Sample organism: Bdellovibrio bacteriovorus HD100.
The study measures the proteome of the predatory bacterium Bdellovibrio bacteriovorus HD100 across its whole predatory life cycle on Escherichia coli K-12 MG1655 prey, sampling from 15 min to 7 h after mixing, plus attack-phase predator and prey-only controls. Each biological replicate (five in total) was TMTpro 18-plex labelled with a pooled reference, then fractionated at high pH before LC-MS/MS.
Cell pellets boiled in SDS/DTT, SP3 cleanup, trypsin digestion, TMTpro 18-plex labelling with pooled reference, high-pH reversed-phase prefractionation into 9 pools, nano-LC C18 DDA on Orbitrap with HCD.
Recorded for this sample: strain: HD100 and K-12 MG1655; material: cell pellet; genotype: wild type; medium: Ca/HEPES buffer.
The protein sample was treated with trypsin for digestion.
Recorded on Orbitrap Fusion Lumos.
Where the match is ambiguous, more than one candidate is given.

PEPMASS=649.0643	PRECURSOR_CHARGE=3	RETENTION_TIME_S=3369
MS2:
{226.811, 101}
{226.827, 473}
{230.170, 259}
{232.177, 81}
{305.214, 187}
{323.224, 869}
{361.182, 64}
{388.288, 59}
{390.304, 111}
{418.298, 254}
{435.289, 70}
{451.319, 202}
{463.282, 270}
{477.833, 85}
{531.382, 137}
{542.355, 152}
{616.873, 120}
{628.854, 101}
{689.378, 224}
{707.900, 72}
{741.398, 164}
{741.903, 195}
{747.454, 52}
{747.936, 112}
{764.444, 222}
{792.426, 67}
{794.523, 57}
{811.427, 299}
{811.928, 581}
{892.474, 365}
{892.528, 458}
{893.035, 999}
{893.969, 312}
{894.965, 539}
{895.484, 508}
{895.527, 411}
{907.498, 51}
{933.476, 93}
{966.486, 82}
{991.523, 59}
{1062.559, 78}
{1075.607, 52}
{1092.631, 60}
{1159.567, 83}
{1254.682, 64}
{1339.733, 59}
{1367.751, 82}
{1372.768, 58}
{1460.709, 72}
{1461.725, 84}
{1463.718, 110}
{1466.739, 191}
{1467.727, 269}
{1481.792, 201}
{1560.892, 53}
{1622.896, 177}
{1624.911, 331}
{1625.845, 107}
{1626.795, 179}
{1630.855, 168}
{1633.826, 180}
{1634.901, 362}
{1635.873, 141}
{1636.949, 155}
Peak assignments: 451.32 is y1 +K(tmtpro), 477.83 is y3 2+ +AK(tmtpro), 542.36 is y4 2+ +E, 707.90 is y7 2+ +SED, 764.44 is y8 2+ +L, 418.30 is b1 +(tmtpro)-I, 531.38 is b2 +L, 747.45 is b4 +SE, 991.52 is b6 +DE, 1062.56 is b7 +A, 747.94 is b8 2+ +K(tmtpro), 390.30 is a1, 305.21 is intact tag
Best match: (tmtpro)-ILSEDEAK(tmtpro)K(tmtpro)
Posterior probability: 0.90
Modifications: a TMTpro tag on the N-terminus, a TMTpro tag on K8 and a TMTpro tag on K9 | Molecular formula: C68[13C]21H152N14[15N]6O26 | Theoretical neutral mass: 1944.1713 Da | Mass error: -0.1 ppm | Share of listed intensity explained: 13% | Bonds covered: 7 of 8 | Source protein: Methyl-accepting chemotaxis protein (Bd3092, Q6MIQ9) | Position in protein: 72-80 | Taxon: Bdellovibrio bacteriovorus | Residues the ladder does not order: S3-E4